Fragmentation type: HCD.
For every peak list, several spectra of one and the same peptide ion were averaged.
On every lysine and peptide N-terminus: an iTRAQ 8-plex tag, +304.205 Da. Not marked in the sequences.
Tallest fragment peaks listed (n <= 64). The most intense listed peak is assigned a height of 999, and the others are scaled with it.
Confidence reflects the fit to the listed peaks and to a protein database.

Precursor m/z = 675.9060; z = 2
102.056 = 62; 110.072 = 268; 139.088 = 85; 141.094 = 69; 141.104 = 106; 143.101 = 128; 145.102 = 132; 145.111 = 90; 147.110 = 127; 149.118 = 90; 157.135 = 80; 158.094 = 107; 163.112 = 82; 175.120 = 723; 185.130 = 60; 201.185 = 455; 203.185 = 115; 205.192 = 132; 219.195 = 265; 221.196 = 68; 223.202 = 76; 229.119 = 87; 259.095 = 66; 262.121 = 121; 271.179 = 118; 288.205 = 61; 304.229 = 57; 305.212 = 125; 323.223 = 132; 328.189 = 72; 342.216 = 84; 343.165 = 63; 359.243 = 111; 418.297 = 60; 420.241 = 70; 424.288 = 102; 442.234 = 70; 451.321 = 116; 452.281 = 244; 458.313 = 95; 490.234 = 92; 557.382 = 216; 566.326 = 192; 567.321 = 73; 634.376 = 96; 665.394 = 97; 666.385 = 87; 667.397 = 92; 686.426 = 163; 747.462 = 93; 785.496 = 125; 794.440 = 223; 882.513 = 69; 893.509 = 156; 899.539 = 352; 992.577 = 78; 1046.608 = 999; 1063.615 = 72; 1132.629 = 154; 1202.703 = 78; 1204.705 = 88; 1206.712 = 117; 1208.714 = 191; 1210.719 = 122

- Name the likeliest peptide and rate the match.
  FNVEVVAIR - secure, 99%

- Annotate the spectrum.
  175.120: y1, 288.205: y2, 359.243: y3, 458.313: y4, 557.382: y5, 686.426: y6, 785.496: y7, 899.539: y8, 452.281: b1, 566.326: b2, 665.394: b3, 794.440: b4, 893.509: b5, 992.577: b6, 1063.615: b7, 158.094: y1-17, 271.179: y2-17, 342.216: y3-17, 882.513: y8-17, 424.288: a1, 667.397: precursor-17^2+, 157.135: int(AI-28), 185.130: int(AI), 229.119: int(VE), 328.189: int(VEV), 343.165: int(NVE), 442.234: int(NVEV), 102.056: immonium E, 305.212: intact tag, 567.321: b2 isotope

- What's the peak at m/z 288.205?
  Ion y2 is the peak at m/z 288.205: the last 2 residues (IR), charge 1+.

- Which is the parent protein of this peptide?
  FKBP-type peptidyl-prolyl cis-trans isomerase SlyD (slyD, P0A9K9), residues 132 to 140.